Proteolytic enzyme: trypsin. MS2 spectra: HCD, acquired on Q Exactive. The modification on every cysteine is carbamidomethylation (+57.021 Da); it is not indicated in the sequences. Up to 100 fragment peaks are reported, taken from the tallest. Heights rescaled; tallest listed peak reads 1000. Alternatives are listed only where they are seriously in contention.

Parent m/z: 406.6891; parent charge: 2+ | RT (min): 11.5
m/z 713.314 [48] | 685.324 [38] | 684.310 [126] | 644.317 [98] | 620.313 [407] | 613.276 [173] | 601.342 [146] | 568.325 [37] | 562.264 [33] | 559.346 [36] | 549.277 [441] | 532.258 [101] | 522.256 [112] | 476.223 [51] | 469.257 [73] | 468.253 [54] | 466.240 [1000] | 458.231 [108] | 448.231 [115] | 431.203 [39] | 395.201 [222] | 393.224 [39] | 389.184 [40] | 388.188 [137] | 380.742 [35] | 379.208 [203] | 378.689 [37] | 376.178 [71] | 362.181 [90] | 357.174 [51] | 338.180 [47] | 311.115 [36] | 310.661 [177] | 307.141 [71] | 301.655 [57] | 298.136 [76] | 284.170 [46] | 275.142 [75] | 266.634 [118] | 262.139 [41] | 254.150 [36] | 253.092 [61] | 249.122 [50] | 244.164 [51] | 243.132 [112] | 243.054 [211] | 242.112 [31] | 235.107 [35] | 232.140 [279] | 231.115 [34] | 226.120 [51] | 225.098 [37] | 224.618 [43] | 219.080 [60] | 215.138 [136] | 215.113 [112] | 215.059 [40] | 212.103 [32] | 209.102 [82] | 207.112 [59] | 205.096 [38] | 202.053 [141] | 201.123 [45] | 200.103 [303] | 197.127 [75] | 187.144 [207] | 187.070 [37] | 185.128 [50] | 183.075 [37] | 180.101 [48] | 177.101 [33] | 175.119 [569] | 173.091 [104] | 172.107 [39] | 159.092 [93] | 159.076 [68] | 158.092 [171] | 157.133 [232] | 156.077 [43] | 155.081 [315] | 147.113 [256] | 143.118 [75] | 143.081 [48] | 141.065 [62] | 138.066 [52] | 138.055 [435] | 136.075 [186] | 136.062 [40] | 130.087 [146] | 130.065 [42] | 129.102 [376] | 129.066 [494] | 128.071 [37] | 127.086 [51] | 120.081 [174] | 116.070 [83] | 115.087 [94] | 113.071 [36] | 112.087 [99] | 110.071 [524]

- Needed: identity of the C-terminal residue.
  Arginine, written R.

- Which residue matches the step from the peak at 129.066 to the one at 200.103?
  The difference is 71.037, which corresponds to alanine (A), residue mass 71.037.

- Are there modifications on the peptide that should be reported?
  Yes, record oxidation on M4.

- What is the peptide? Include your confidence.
  GAAM[Oxidation]SFGR
Certainty: 99%

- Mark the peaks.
  175.12 = y1; 232.14 = y2; 379.21 = y3; 466.24 = y4; 613.28 = y5; 307.14 = y5^2; 684.31 = y6; 129.07 = b2; 200.10 = b3; 158.09 = y1-17; 215.11 = y2-17; 362.18 = y3-17; 448.23 = y4-18; 224.62 = y4-18^2; 549.28 = y5-64; 275.14 = y5-64^2; 298.14 = y5-18^2; 620.31 = y6-64; 172.11 = a3; 112.09 = Imm-R-17; 120.08 = Imm-F

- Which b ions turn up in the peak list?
  b2 and b3.